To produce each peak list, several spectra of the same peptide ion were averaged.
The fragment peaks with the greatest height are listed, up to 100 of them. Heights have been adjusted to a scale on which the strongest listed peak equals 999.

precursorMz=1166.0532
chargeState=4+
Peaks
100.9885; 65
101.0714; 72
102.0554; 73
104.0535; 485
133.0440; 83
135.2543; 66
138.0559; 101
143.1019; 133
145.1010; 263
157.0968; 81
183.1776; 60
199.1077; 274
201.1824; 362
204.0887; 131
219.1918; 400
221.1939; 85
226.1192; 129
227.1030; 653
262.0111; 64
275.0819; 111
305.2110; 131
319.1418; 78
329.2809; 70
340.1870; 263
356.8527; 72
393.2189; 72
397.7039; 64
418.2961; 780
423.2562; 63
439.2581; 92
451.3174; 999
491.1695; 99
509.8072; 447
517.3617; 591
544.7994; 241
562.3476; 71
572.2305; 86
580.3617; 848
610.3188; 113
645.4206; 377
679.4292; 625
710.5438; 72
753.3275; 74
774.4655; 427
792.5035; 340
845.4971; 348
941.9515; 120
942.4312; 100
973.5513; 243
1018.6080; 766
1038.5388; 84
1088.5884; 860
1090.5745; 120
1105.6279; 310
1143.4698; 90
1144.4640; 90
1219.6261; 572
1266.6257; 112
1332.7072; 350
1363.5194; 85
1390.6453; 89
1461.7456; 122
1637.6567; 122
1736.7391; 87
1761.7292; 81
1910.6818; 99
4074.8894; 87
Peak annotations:
immonium Q	101.0714
immonium E	102.0554
immonium M	104.0535
immonium C(cam)	133.0440
int. VG	157.0968
int. PE-CO	199.1077
int. PQ	226.1192
int. PE	227.1030
int. C(cam)N	275.0819
cleaved tag	305.2110
int. PEL	340.1870
b1	418.2961
int. PELV	439.2581
y1	451.3174
y6++	509.8072
b2	517.3617
y2-H2O	562.3476
y2	580.3617
b3	645.4206
y3	679.4292
b4	774.4655
y4	792.5035
b5	845.4971
b7	973.5513
y6	1018.6080
b8	1088.5884
y7	1105.6279
b9	1219.6261
y21++	1266.6257
b10	1332.7072
b11	1461.7456
Best match: (itraq8)-LVQEAGADMIEC(cam)NFSC(cam)PQMTSHAMGSDVGQSPELVEK(itraq8)
Est. probability: 0.90
Molecular formula: C181[13C]14H314N52[15N]2O67S5; Matched intensity: 74%; Bonds covered: 17 of 36; Protein match: NAD-dependent dihydropyrimidine dehydrogenase subunit PreA (preA, P25889); Protein positions: 122-158; Species: Escherichia coli; Residues the ladder does not order: G6-A7, C12-C16, P17-Q30, P32-E33

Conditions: The sample was obtained from Escherichia coli. The fragmentation method was HCD.